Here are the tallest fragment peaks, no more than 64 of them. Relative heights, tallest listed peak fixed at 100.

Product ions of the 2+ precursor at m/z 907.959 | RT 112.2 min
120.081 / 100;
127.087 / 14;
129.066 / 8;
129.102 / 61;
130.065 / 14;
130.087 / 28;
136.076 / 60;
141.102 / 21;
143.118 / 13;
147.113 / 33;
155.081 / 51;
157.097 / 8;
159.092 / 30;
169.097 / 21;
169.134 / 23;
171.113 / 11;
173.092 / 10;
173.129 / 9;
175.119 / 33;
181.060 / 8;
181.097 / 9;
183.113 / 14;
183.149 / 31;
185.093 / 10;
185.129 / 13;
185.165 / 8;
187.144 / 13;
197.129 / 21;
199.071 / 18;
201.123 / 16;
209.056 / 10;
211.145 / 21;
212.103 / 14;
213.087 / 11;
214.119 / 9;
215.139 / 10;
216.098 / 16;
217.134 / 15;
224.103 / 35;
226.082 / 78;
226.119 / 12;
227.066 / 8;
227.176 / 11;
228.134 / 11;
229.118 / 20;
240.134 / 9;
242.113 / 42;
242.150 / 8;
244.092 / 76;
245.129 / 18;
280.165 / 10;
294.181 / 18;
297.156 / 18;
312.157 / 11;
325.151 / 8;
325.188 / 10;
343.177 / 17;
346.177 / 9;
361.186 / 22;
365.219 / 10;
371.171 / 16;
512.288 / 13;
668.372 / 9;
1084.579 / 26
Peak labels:
120.081 imm. F
129.102 y1-H2O+
130.087 y1-NH3+
147.113 y1+
216.098 a2+
224.103 int(PGS-H2O)
226.082 b2-H2O+
227.066 b2-NH3+
228.134 int(AGV)
242.113 int(PGS)
244.092 b2+
294.181 y2+
325.151 b3-H2O+
346.177 int(PFT)
365.219 y3+
512.288 y4+
668.372 y6+
1084.579 y10+
Rank 1: ENVPGSFPFTAGVFAFK, highly likely, 90%
Formula: C88H123N19O23
Explained intensity: 43%
Bonds covered: 7 of 16
Neutral mass: 1813.903 Da

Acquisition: Experimental condition: organism: wastewater treatment plant microbial community; extract: total protein, tryptic peptides. Proteins were digested with trypsin. The measurements used Q Exactive Plus as the mass spectrometer and HCD for fragmentation.